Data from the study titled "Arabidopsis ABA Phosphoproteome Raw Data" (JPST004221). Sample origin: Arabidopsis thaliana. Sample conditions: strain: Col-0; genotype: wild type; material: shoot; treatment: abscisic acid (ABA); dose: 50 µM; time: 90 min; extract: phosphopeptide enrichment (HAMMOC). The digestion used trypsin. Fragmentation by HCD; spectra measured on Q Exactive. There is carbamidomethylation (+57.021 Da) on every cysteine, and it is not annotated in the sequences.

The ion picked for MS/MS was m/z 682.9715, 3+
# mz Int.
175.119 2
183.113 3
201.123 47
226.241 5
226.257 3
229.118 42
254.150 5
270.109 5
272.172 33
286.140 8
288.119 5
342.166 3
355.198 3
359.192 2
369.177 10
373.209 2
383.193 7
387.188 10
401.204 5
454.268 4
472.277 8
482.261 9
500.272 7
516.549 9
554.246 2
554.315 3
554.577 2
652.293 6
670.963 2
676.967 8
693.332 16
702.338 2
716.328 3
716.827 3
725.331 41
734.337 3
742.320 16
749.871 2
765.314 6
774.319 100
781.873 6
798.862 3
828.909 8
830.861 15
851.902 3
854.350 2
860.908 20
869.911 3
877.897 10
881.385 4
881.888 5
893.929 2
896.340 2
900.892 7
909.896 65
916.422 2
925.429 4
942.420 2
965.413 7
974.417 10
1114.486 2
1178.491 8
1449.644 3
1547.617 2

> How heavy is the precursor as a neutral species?
2045.893 Da, the result of (m/z minus 1.00728) times 3.

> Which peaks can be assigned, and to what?
y1 = 175.119, y2 = 272.172, y5 = 652.293, y7 = 854.350, y13²⁺ = 774.319, y14²⁺ = 830.861, y15²⁺ = 881.385, y16²⁺ = 909.896, y17²⁺ = 974.417, b2 = 229.118, b3 = 286.140, b4 = 387.188, b5 = 500.272, y5-H3PO4 = 554.315, y13-H3PO4 = 1449.644, y13-H3PO4²⁺ = 725.331, y13-CH4SO²⁺ = 742.320, y13-H2O²⁺ = 765.314, y14-H3PO4²⁺ = 781.873, y14-CH4SO²⁺ = 798.862, y16-H3PO4²⁺ = 860.908, y16-CH4SO²⁺ = 877.897, y16-H2O²⁺ = 900.892, y17-H3PO4²⁺ = 925.429, y17-CH4SO²⁺ = 942.420, y17-H2O²⁺ = 965.413, b4-H2O = 369.177, b5-H2O = 482.261, a2 = 201.123, a4 = 359.192, a5 = 472.277, parent-H2O³⁺ = 676.967, int(EGT-H2O) = 270.109, int(EGT) = 288.119, int(EGTL) = 401.204, y15²⁺ iso1 = 881.888

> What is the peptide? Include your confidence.
VEGTLPSYM[+15.9949]QASDGRS[+79.9663]PR
Estimated probability: 98%
Other possibilities: -

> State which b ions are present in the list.
b2, b3, b4 and b5.